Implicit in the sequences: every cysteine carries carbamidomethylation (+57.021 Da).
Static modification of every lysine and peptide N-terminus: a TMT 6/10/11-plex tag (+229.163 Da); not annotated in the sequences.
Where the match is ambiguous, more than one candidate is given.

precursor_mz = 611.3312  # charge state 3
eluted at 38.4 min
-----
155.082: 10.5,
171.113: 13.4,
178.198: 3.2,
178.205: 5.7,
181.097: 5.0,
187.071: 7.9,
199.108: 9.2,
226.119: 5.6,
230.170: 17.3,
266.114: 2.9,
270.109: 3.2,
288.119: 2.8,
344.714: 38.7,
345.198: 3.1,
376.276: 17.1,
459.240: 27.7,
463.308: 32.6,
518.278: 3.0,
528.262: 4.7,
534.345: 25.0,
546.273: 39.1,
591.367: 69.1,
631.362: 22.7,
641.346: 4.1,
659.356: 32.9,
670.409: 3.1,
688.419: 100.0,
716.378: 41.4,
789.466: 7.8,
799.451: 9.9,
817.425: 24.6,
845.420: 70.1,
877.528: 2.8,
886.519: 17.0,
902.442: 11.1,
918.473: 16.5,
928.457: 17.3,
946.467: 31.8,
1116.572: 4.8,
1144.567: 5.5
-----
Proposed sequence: GGDSIGETPTPGASK
Probability correct: 0.99
Not ruled out: n/a
Monoisotopic mass: 1830.9729 Da
Precursor mass error: -0.6 ppm
Intensity explained: 95%
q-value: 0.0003
Protein: Splicing factor 3B subunit 1 (Sf3b1, Q99NB9)
Location: 319-333
Taxon: Mus musculus
Peak annotations: 688.419 [y5+]; 845.420 [b7+]; 591.367 [y4+]; 716.378 [b6+]; 546.273 [b4+]; 344.714 [y5++]; 659.356 [b5+]; 463.308 [y2+]; 946.467 [b8+]; 459.240 [b3+]; 534.345 [y3+]; 817.425 [a7+]; 631.362 [a5+]; 928.457 [b8-H2O+]; 230.170 [cleaved tag]; 376.276 [y1+]; 886.519 [y7+]; 918.473 [a8+]; 171.113 [IG internal]; 155.082 [PG internal]; 199.108 [TP internal]; 187.071 [GE internal]; 789.466 [y6+]; 226.119 [PGA internal]; 1144.567 [b10+]; 181.097 [TP-H2O internal]; 1116.572 [a10+]; 528.262 [b4-H2O+]; 641.346 [b5-H2O+]; 270.109 [GET-H2O internal]; 670.409 [y5-H2O+]; 518.278 [a4+]; 288.119 [GET internal]

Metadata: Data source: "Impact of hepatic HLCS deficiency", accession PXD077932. Source organism: Mus musculus. Experimental condition: run type: fraction series; material: liver; genotype: Hlcs floxed; time: 24 h fasted; tmt mix: eGFP-injected control and iCre-injected Hlcs liver knockout; fraction: 18. Digestion protease: trypsin. The spectra come from Orbitrap Fusion Lumos, and fragmentation was by HCD.